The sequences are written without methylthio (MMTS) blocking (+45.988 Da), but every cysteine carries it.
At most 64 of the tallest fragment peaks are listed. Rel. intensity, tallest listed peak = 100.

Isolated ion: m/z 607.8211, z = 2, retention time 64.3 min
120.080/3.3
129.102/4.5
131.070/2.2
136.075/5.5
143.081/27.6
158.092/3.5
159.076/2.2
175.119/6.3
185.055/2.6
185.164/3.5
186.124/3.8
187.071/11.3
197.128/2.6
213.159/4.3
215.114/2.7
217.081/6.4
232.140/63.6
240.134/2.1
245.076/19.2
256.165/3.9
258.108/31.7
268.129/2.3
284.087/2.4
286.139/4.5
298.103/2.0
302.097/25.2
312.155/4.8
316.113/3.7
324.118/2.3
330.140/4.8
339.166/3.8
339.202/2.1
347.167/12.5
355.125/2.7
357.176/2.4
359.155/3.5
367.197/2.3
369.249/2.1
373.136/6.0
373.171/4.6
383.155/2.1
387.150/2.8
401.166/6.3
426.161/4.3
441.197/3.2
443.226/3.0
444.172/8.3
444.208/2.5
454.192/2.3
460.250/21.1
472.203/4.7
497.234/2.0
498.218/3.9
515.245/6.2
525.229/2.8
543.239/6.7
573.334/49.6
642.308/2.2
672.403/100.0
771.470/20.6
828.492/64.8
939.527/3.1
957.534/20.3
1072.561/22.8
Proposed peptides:
  AADEGVVIIDGR | 99%
Modified residues: none | Molecular formula: C51H87N15O19 | Precursor error: -2.2 ppm | Matched intensity: 89%
Annotated peaks: b2 143.081 | y1-NH3 158.092 | int. AD-CO 159.076 | y1 175.119 | int. VI-CO 185.164 | int. AD 187.071 | int. VI 213.159 | y2-NH3 215.114 | int. DE-CO 217.081 | y2 232.140 | int. DE 245.076 | int. GVV 256.165 | b3 258.108 | int. EGV-H2O 268.129 | int. DEG-H2O 284.087 | int. EGV 286.139 | int. ADE-H2O 298.103 | int. DEG 302.097 | int. ADE 316.113 | y3-NH3 330.140 | y3 347.167 | a4 359.155 | int. GVVI 369.249 | int. ADEG 373.136 | b4 387.150 | int. DEGV 401.166 | b5-H2O 426.161 | y4-NH3 443.226 | b5 444.172 | y4 460.250 | a6 515.245 | b6-H2O 525.229 | b6 543.239 | y5 573.334 | b7 642.308 | y6 672.403 | y7 771.470 | y8 828.492 | y9-H2O 939.527 | y9 957.534 | y10 1072.561

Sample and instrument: Sample source (organism): Marchantia polymorpha. Protein digestion was performed with trypsin. Tandem mass spectra were obtained on Orbitrap Exploris 480 by means of HCD fragmentation.